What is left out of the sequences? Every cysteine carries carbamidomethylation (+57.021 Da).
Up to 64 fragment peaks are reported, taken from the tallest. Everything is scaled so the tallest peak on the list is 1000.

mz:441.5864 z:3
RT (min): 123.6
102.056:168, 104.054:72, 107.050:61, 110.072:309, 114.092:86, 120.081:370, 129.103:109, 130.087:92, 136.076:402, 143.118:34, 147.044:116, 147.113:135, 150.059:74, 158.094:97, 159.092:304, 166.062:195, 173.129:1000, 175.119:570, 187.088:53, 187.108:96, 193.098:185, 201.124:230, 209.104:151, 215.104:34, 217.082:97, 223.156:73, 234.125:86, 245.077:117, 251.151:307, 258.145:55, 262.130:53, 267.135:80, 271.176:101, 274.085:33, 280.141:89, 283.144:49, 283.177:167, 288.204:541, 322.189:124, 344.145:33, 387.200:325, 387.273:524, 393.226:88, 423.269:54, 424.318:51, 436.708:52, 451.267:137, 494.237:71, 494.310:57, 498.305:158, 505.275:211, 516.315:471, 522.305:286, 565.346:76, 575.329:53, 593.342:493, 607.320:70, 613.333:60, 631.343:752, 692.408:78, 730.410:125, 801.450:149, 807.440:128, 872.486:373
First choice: SLIHAAVDEVLR
Confidence: very strong
Theoretical neutral mass: 1321.7354 Da
Matched intensity: 71%
Bond coverage: 10 of 11
Protein match: Protein phosphatase 1F (PPM1F, A0A8V0ZS02)
Location: 69-80
Protein's organism: Gallus gallus
Precursor neutral mass: 1321.737 Da
Cleavage: one end was not made by the enzyme
Peaks accounted for: 102.056 Imm-E | 110.072 Imm-H | 158.094 y1-NH3 | 173.129 a2 | 175.119 y1 | 187.108 int(VD-CO) | 201.124 b2 | 209.104 int(HA) | 215.104 int(VD) | 217.082 int(DE-CO) | 223.156 int(IH-CO) | 245.077 int(DE) | 251.151 int(IH) | 271.176 y2-NH3 | 280.141 int(HAA) | 288.204 y2 | 322.189 int(IHA) | 344.145 int(VDE) | 387.273 y3 | 393.226 int(IHAA) | 423.269 a4 | 451.267 b4 | 494.310 a5 | 498.305 y4-H2O | 505.275 y9²⁺ | 516.315 y4 | 522.305 b5 | 565.346 a6 | 575.329 b6-H2O | 593.342 b6 | 613.333 y5-H2O | 631.343 y5 | 692.408 b7 | 730.410 y6 | 801.450 y7 | 807.440 b8 | 872.486 y8

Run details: The sample: organism: Gallus gallus; fraction: high-pH fraction 7. Enzyme used for proteolysis: trypsin. Instrument used: Q Exactive. Fragmentation used: HCD.